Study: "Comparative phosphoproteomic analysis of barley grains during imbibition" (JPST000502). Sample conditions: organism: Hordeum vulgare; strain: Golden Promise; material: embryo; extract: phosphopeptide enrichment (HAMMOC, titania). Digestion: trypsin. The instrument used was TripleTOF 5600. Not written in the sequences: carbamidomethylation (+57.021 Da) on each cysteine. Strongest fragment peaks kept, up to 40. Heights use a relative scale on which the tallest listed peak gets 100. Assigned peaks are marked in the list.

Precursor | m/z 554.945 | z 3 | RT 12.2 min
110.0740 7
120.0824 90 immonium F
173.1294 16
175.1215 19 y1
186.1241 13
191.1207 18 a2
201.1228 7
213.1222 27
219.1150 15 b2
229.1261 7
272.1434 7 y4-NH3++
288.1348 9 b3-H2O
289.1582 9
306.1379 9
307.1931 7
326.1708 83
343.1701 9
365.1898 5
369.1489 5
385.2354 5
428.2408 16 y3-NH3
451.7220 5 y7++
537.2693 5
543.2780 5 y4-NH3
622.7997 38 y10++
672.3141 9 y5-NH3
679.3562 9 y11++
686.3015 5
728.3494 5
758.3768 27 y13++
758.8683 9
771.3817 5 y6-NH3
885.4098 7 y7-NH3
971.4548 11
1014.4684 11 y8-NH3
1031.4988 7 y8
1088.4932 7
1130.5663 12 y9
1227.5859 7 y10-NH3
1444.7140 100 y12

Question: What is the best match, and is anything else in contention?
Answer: FASINVENVEDNRR
Confidence in the match: confident, 99%
Runners-up: n/a